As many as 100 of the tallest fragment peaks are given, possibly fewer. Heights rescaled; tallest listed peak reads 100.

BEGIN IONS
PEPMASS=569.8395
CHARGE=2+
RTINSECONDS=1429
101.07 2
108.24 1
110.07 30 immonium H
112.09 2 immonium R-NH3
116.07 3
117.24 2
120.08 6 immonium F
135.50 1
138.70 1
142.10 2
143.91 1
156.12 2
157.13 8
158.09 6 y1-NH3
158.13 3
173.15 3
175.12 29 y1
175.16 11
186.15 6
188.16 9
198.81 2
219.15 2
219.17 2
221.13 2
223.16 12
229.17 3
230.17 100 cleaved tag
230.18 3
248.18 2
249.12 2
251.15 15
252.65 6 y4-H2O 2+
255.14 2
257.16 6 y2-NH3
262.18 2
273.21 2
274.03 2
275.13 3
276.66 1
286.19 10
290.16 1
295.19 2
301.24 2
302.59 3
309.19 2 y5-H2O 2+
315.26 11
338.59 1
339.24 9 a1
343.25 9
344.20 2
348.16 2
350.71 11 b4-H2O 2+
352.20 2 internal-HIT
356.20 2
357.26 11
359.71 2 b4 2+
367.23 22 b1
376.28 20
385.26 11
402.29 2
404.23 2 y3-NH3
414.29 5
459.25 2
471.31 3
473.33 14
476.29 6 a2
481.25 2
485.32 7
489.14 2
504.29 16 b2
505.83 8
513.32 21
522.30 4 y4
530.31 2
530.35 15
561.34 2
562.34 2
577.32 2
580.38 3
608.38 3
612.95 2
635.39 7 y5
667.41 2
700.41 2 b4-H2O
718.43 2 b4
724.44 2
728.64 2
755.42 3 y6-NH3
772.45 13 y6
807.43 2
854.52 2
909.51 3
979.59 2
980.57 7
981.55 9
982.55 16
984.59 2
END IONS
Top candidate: [TMT6plex]-HHITFVR (prob. 0.95)
Modified residues: a TMT 6/10/11-plex tag on the N-terminus; Elemental formula: C50[13C]4H84N15[15N]O11; Mass error: +3.0 ppm; Backbone bonds with an ion: 5 of 6; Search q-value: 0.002; Protein: Titin (Ttn, A2ASS6); Taxon: Mus musculus; Measured neutral mass: 1137.664 Da; Order not shown by the fragments: F5-V6
Further peaks fit a co-eluting peptide: [TMT6plex]-LAGHGPK[TMT6plex] (2+), giving y1 376.28, b2 414.29, b3 471.31, y2 473.33, y3 530.35, b4 608.38, y4 667.41, y5 724.44

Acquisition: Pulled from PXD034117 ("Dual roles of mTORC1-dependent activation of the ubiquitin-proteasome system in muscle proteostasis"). organism=Mus musculus. Proteomics of mouse muscle with chronic mTORC1 stimulation through muscle-specific Tsc1 deletion, with or without PKB/Akt stimulation, compared with controls. The study tests how mTORC1 drives ubiquitin-proteasome system stimulation and muscle atrophy. Recorded for this sample: material: skeletal muscle. Proteins were cut into peptides with trypsin. The measurements were made on Q Exactive HF.